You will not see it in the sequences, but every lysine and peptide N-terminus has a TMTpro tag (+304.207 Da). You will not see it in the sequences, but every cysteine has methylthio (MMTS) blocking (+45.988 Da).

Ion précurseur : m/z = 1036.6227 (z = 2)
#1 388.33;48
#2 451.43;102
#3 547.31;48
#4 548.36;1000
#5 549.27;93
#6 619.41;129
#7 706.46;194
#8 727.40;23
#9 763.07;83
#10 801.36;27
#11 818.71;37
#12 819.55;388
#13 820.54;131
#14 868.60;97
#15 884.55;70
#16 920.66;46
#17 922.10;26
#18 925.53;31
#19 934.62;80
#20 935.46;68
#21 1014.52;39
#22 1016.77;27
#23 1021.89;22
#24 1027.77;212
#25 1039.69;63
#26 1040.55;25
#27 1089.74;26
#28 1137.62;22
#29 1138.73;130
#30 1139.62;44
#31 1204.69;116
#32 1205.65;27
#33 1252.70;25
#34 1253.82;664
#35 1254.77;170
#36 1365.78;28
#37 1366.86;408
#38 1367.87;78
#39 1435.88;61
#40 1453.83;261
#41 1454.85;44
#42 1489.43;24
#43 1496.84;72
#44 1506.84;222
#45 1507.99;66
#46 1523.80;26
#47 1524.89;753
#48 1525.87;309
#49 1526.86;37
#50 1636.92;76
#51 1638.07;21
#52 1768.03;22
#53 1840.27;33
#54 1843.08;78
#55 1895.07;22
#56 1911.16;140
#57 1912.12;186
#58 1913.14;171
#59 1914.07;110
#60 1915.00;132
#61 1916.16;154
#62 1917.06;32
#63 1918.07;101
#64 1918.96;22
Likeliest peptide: MKGNVDISAPK
Estimated probability: 0.99
Modified residues: only the fixed ones
Calculated mass: 2071.2281 Da
Intensity explained: 76%
Peak assignments: y1 at 451.43, y2 at 548.36, y2 isotope at 549.27, y3 at 619.41, y4 at 706.46, b8^2 at 727.40, b9^2 at 763.07, y5 at 819.55, y5 isotope at 820.54, b2 at 868.60, b3 at 925.53, y6 at 934.62, precursor-18^2 at 1027.77, b4 at 1039.69, b4 isotope at 1040.55, b5 at 1138.73, b5 isotope at 1139.62, y9 at 1204.69, y9 isotope at 1205.65, b6 at 1253.82, b6 isotope at 1254.77, b7 at 1366.86, b7 isotope at 1367.87, b8-18 at 1435.88, b8 at 1453.83, b8 isotope at 1454.85, a9 at 1496.84, b9-18 at 1506.84, b9 at 1524.89, b9 isotope at 1525.87, y10 at 1636.92, y10 isotope at 1638.07

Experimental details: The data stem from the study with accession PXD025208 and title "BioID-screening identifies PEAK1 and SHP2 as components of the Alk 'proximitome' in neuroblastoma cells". Material from Homo sapiens was analysed. The sample: strain: neuroblastoma cell line expressing inducible ALK-BirA*; material: cells; extract: streptavidin pull-down of biotinylated proteins. Proteolytic enzyme: trypsin. Instrument = Orbitrap Fusion Lumos; fragmentation = CID. Fragment m/z values are accurate only to about 0.5.